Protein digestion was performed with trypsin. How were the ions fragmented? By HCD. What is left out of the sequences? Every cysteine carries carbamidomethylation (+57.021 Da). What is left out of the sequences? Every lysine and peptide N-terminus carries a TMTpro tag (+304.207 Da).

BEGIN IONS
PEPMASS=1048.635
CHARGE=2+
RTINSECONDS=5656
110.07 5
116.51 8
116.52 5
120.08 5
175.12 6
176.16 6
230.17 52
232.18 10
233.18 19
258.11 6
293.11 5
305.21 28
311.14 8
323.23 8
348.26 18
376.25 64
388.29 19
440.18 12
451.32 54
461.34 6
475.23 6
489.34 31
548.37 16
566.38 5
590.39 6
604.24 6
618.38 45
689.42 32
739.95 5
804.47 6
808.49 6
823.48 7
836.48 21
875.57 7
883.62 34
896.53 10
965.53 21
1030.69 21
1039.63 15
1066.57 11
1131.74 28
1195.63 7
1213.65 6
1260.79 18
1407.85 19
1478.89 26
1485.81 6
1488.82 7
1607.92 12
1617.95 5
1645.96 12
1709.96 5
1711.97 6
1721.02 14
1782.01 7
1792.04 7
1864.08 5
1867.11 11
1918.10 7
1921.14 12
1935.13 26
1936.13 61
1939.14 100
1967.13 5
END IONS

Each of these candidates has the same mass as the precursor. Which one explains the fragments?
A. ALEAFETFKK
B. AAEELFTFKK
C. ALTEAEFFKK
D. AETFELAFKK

Candidate A, ALEAFETFKK. Ion matches (b and y): 21 for A, 11 for B, 14 for C and 9 for D.

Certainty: near certain, 99%
Ions assigned: b1 at 376.25 | y1 at 451.32 | b3 at 618.38 | y2 at 883.62 | b4 at 689.42 | b2 at 489.34 | y4 at 1131.74 | intact tag at 305.21 | y7 at 1478.89 | b6 at 965.53 | b5 at 836.48 | y3 at 1030.69 | y6 at 1407.85 | y5 at 1260.79 | a1 at 348.26 | prec-H2O^2 at 1039.63 | y9 at 1721.02 | y8 at 1607.92 | b9 at 1645.96 | b7 at 1066.57 | b8-H2O at 1195.63 | b9^2 at 823.48 | b8 at 1213.65 | a3 at 590.39 | a2 at 461.34 | a5 at 808.49 | y8^2 at 804.47 | imm F at 120.08 | y7^2 at 739.95 | a9 at 1617.95